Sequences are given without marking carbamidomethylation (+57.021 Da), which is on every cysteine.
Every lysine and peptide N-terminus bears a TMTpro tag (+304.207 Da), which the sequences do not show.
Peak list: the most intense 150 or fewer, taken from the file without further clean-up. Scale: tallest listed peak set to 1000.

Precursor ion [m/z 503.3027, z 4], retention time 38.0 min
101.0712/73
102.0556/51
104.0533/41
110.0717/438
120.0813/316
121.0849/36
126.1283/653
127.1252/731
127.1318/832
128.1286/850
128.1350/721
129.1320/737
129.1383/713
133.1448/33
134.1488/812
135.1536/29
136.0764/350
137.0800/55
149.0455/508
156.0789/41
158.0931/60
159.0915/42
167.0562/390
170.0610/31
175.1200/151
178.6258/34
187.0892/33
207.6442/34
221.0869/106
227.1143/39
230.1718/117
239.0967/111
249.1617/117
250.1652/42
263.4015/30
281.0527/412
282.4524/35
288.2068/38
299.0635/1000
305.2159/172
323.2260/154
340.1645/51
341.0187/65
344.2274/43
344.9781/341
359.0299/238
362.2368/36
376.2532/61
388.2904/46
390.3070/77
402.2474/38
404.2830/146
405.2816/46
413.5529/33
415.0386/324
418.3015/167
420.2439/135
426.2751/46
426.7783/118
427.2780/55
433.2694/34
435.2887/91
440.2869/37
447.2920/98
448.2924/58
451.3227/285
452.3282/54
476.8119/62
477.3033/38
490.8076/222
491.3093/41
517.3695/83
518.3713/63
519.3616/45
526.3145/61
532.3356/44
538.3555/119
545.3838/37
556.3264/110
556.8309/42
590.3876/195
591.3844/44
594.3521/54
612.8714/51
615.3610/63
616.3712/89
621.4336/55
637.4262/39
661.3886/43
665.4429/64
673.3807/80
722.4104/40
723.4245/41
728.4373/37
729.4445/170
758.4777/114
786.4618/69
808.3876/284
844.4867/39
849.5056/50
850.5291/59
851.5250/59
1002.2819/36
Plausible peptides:
  DKQMLLFTHIR (prob. 99%)
Modifications: only the fixed ones
Formula: C79[13C]14H154N20[15N]4O22S
Mass error: +3.8 ppm
Intensity explained: 51%
Bond coverage: 9 of 10
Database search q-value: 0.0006
Source protein: E3 ubiquitin-protein ligase HUWE1 (Huwe1, Q7TMY8)
Location: 252-262
Organism: Mus musculus
Neutral mass: 2009.182 Da
Order not shown by the fragments: T8-H9
Annotation: 101.07 = imm Q, 104.05 = imm M, 110.07 = imm H, 120.08 = imm F, 121.08 = imm F isotope, 126.13 = reporter, 127.13 = reporter, 127.13 = reporter, 128.13 = reporter, 128.14 = reporter, 129.13 = reporter, 129.14 = reporter, 133.14 = reporter, 134.15 = reporter, 135.15 = reporter, 158.09 = y1-NH3+, 175.12 = y1+, 288.21 = y2+, 305.22 = whole tag, 420.24 = b1+, 426.78 = b2++, 427.28 = b2++ isotope, 490.81 = b3++, 491.31 = b3++ isotope, 526.31 = y4+, 556.33 = b4++, 556.83 = b4++ isotope, 612.87 = b5++, 673.38 = y5+, 786.46 = y6+

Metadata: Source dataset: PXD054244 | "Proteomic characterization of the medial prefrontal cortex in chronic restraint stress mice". The sample material stems from Mus musculus. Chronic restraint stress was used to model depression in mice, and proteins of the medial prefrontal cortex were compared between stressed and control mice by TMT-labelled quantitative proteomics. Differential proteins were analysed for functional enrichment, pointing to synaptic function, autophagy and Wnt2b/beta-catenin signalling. Sample conditions: material: medial prefrontal cortex. Digest: trypsin. These spectra were measured on Orbitrap Fusion Lumos.